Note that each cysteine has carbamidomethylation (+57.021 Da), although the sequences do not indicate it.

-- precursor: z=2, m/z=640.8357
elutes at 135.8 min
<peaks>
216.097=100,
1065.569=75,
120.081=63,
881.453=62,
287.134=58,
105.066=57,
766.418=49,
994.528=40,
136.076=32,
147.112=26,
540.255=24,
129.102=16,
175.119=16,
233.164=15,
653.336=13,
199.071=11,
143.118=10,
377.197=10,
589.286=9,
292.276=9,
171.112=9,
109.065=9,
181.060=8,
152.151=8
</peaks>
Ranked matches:
* SQAIDLLYW(+15.99)R (0.90)
Monoisotopic mass: 1279.6561 Da
Precursor error: +0.6 ppm
Measured neutral mass: 1279.657 Da
Residues whose order the peaks leave open: S1-Q2
Peaks accounted for: y1 at 175.119 | y2 at 377.197 | y3 at 540.255 | y4 at 653.336 | y5 at 766.418 | y6 at 881.453 | y7 at 994.528 | y8 at 1065.569 | b2 at 216.097 | b3 at 287.134 | b2-NH3 at 199.071 | immonium Y at 136.076

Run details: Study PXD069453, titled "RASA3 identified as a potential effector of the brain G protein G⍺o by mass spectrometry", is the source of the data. Origin (species): Mus musculus. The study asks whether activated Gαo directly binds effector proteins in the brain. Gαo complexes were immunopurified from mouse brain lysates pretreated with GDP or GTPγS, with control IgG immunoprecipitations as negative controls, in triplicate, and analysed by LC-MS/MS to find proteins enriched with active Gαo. Sample conditions: material: whole brain lysate immunoprecipitate; treatment: anti-Gαo IP, GTPγS; dose: 100 µM nucleotide; extract: gel plug in-gel tryptic digest. Digestion was done with trypsin. MS used: Q Exactive Plus.